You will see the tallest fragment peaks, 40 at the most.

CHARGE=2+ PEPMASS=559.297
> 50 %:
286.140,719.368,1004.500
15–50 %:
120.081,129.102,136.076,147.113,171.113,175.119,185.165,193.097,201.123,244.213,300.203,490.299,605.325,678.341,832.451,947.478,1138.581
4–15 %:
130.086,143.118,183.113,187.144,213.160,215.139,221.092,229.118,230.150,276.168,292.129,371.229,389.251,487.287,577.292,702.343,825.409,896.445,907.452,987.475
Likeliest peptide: LGDLNDTLTR
Confidence: secure
PTMs: none; Chemical formula: C46H80N14O18; Intensity explained: 63%; Cleavages seen: 9 of 9; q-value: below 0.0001; Taxon: Entamoeba histolytica; Residues whose order the peaks leave open: none
Annotation: 175.12: y1 +R, 276.17: y2 +T, 389.25: y3 +L, 490.30: y4 +T, 605.33: y5 +D, 719.37: y6 +N, 832.45: y7 +L, 947.48: y8 +D, 1004.50: y9 +G, 171.11: b2 +LG, 286.14: b3 +D, 702.34: y6-NH3, 987.48: y9-NH3, 143.12: a2, 187.14: internal-TL-CO, 201.12: internal-DL-CO, 215.14: internal-TL, 229.12: internal-DL

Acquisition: The sample was taken from Entamoeba histolytica HM-1:IMSS. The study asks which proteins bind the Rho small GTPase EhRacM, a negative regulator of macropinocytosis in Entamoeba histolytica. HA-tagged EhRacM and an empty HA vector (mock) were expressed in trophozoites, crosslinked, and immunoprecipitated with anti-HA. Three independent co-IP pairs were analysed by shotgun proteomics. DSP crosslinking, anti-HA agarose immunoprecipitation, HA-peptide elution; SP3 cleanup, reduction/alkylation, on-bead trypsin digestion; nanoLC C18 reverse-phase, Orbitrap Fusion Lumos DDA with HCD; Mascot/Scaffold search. Conditions of this sample: strain: HM-1:IMSS; material: trophozoites; genotype: HA-EhRacM overexpression; treatment: DSP crosslinking; medium: BIS medium; extract: anti-HA co-immunoprecipitation eluate. Enzyme: trypsin. The mass spectrometer used for acquisition was Orbitrap Fusion Lumos.